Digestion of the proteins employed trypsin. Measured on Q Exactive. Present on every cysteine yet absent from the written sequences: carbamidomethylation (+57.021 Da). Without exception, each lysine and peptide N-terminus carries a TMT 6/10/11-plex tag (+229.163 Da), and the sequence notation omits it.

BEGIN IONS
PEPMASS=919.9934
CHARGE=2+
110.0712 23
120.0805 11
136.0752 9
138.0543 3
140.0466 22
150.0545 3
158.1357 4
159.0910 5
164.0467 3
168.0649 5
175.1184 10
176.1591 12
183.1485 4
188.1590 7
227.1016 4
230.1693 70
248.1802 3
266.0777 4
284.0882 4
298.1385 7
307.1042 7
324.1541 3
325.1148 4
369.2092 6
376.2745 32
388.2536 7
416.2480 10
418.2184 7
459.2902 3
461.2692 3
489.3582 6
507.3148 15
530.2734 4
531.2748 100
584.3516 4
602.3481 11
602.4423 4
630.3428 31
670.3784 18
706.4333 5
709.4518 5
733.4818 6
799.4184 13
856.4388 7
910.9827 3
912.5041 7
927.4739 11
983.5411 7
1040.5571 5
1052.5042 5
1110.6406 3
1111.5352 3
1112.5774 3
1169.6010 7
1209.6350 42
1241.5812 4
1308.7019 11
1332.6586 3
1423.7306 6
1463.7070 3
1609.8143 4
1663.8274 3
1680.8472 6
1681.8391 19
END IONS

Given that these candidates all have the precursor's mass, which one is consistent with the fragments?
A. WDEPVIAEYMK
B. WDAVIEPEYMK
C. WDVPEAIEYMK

Final answer: C, WDVPEAIEYMK. b and y ions matched: 14 for A, 12 for B and 19 for C.

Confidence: confident
Fragment annotation: 531.2748 -> b2, 230.1693 -> tag ion, 1209.6350 -> y8, 376.2745 -> y1, 630.3428 -> b3, 670.3784 -> y3, 507.3148 -> y2, 799.4184 -> y4, 1308.7019 -> y9, 602.3481 -> a3, 927.4739 -> b6, 416.2480 -> b1, 136.0752 -> Y immonium, 298.1385 -> PEA internal, 983.5411 -> y6, 856.4388 -> b5, 1169.6010 -> b8, 388.2536 -> a1, 912.5041 -> y5, 1423.7306 -> y10, 1040.5571 -> b7, 159.0910 -> W immonium, 227.1016 -> PE internal, 1332.6586 -> b9, 910.9827 -> precursor-H2O++, 1112.5774 -> y7, 1463.7070 -> b10